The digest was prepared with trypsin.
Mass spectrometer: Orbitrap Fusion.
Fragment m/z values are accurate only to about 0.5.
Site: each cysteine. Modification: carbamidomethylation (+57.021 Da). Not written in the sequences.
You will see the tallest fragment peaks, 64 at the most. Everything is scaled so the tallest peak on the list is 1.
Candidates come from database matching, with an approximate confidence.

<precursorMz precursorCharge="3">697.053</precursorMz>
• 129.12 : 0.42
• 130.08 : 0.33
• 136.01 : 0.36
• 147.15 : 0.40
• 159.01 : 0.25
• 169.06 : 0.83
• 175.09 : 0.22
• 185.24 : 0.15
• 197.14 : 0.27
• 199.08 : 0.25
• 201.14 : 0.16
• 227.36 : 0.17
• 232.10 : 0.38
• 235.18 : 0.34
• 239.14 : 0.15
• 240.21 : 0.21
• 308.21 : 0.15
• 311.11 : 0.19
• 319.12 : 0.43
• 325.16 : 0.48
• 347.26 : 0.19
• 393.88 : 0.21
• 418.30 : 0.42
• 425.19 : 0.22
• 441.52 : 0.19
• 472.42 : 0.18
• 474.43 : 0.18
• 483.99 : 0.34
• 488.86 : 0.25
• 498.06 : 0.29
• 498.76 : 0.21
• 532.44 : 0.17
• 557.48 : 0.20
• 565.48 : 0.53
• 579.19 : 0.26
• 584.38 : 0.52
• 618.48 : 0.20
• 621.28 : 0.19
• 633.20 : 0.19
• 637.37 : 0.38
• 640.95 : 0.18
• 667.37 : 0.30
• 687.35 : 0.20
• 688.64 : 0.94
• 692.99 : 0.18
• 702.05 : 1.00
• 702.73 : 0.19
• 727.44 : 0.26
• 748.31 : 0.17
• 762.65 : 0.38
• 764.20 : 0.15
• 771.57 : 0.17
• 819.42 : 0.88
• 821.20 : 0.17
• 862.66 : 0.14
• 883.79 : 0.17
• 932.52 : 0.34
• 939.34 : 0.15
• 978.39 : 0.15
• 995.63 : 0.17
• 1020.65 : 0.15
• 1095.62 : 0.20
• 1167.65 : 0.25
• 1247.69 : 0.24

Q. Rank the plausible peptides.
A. PVQKPHPPIYIGGASEATVK
Reliability: almost certain

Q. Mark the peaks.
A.
y14++: 702.05
y9: 819.42
a2: 169.06
b3: 325.16
y1-H2O: 129.12
y4: 418.30
y1: 147.15
immonium Y: 136.01
y10: 932.52
b9++: 498.06
b2: 197.14
b10++: 579.19
b6 or y7-H2O: 687.35
y11: 1095.62
b8++: 441.52
y3: 347.26
b13++ or y14-H2O++: 692.99
b5-H2O: 532.44
b4++: 227.36
b3-NH3: 308.21